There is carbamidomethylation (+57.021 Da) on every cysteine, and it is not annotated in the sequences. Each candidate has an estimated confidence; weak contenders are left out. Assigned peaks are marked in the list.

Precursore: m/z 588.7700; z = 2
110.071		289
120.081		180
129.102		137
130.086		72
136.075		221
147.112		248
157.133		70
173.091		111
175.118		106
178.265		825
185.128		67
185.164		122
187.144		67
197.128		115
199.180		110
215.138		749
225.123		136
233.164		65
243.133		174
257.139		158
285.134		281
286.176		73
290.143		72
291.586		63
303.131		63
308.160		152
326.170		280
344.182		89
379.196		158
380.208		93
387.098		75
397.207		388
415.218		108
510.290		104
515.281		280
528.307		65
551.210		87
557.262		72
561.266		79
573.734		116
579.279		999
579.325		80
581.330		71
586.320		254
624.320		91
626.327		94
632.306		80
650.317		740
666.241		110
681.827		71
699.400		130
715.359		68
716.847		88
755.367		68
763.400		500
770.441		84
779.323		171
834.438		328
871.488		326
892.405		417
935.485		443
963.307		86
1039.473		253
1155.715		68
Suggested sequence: no reliable match
Precursor neutral mass: 1175.525 Da

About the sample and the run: Experimental condition: organism: Papio (baboon). Peptides were produced with trypsin as the protease. The measurements used Orbitrap Fusion Lumos as the mass spectrometer and HCD for fragmentation.